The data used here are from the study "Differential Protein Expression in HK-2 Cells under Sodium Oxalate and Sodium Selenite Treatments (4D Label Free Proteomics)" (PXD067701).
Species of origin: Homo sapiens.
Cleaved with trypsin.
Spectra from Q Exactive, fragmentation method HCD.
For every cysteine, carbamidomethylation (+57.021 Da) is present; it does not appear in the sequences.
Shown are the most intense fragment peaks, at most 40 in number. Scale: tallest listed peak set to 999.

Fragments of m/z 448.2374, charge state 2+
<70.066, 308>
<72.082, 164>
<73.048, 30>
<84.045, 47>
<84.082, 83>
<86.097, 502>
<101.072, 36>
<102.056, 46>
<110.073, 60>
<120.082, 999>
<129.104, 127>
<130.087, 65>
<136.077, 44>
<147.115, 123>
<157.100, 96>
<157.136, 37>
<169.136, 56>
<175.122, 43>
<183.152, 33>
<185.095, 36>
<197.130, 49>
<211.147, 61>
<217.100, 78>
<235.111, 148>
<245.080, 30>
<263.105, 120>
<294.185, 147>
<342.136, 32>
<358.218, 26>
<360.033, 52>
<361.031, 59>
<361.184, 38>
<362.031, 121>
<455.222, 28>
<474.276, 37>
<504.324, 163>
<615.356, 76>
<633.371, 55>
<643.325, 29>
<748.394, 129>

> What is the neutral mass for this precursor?
894.460 Da, found by subtracting 1.00728 from the m/z and multiplying the difference by 2.

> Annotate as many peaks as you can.
147.12 → y1
294.19 → y2
504.32 → y4
633.37 → y5
748.39 → y6
263.11 → b2
129.10 → y1-H2O
130.09 → y1-NH3
615.36 → y5-H2O
235.11 → a2
183.15 → int. PL-CO
211.15 → int. PL
245.08 → int. DE
342.14 → int. DEP
358.22 → int. PLF
455.22 → int. DEPL
70.07 → immonium P
84.05 → immonium E-H2O
84.08 → immonium K-NH3
86.10 → immonium L/I
102.06 → immonium E
120.08 → immonium F

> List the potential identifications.
1) FDEPLFK, probability 99%

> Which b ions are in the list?
b2.

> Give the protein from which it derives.
Endoplasmic reticulum aminopeptidase 2 (ERAP2, Q6P179), residues 211 to 217.

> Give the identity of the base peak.
m/z 120.082 = immonium F; the immonium ion of phenylalanine.